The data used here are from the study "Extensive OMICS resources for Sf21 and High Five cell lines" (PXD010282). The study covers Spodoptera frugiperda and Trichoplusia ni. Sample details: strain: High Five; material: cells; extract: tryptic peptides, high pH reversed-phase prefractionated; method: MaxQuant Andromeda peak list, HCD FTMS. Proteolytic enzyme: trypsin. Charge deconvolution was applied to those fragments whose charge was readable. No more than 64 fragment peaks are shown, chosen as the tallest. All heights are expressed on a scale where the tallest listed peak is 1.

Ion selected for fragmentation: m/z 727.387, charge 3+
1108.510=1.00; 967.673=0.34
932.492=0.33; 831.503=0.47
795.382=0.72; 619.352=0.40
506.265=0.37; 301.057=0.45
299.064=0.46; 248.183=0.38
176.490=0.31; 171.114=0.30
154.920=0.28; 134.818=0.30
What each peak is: 506.265 y4; 619.352 y5; 831.503 y7; 795.382 b7; 1108.510 b10
ID: NMVHLAEPTDLQLVLDMIK 0.90
Monoisotopic mass: 2179.1381 Da | Share of listed intensity explained: 48% | Cleavages seen: 5 of 18 | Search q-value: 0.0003 | From protein: Pentatricopeptide repeat-containing protein 2, mitochondrial-like (LOC113504744, A0A7E5WRQ0) | Location: 84-102 | Observed mass: 2179.139 Da | Order not fixed by the main ion series: N1-E7, P8-D10, L11-Q12, L13-V14, D16-K19